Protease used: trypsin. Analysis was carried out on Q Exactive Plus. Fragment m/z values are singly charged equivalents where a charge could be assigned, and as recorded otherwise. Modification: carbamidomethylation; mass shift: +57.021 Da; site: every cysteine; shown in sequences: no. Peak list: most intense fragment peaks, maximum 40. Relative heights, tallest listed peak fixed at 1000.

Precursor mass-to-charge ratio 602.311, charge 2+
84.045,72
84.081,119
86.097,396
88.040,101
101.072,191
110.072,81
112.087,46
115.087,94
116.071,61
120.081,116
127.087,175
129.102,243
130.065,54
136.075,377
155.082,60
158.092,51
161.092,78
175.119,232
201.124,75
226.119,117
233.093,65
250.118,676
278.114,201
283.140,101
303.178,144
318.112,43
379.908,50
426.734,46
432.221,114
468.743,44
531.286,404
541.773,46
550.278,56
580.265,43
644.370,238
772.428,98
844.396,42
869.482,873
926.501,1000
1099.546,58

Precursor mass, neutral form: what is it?
A neutral mass of 1202.607 Da follows from (m/z − 1.00728) × 2.

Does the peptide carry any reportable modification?
No.

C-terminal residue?
Arginine (R)

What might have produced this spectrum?
#1 NYGPQIVEQR (prob. 0.99)

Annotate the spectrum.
{"84.045": "imm E-H2O", "86.097": "imm L/I", "101.072": "imm Q", "112.087": "imm R-NH3", "127.087": "int GP-CO", "136.075": "imm Y", "155.082": "int GP", "158.092": "y_1-NH3", "175.119": "y_1", "226.119": "int PQ", "250.118": "a_2", "278.114": "b_2", "283.140": "int GPQ", "303.178": "y_2", "318.112": "b_3-NH3", "426.734": "y_7-NH3 2+", "432.221": "y_3", "531.286": "y_4", "644.370": "y_5", "772.428": "y_6", "869.482": "y_7", "926.501": "y_8"}